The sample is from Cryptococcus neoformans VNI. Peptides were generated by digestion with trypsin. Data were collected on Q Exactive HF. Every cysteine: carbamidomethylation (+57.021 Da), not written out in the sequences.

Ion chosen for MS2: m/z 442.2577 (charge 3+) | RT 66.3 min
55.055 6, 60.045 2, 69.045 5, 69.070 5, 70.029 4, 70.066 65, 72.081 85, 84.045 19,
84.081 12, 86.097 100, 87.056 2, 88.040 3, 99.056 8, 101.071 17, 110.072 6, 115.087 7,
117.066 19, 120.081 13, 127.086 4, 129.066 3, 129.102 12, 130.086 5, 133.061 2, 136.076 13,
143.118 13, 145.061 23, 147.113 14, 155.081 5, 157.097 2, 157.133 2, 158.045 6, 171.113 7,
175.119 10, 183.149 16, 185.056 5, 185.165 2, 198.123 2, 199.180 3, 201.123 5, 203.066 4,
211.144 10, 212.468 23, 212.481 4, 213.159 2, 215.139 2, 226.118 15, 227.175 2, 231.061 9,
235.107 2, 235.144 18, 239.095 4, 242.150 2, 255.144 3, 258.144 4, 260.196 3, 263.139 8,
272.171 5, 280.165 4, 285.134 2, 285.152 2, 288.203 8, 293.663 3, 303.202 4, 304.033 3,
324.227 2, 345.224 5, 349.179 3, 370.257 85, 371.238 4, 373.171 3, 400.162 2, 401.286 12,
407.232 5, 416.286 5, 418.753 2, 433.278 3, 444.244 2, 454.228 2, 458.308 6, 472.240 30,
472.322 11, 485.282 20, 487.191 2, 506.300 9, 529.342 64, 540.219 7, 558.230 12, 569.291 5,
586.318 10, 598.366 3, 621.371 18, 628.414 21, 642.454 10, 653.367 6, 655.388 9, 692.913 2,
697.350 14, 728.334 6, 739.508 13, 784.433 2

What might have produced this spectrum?
KEDVPQVGALLR (confidence 0.99)

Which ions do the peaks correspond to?
y1+	175.119
y2+	288.203
y3+	401.286
y4+	472.322
y5+	529.342
y6+	628.414
b2+	258.144
b3+	373.171
b4+	472.240
b5+	569.291
b5++	285.152
b6+	697.350
b6++	349.179
y8-NH3++	418.753
b4-H2O+	454.228
a4+	444.244
int. GA	129.066
int. VG-CO	129.102
int. VG	157.097
int. PQ-CO	198.123
int. LL-CO	199.180
int. PQ	226.118
int. LL	227.175
int. GAL	242.150
imm. P	70.066
imm. V	72.081
imm. E-H2O	84.045
imm. K-NH3	84.081
imm. L/I	86.097
imm. D	88.040
imm. Q	101.071
Likely interfering peptide: GSPLLIGVK [z=2] - b2+ 145.061, y1+ 147.113, y3+ 303.202, y4+ 416.286, y6+ 642.454, y7+ 739.508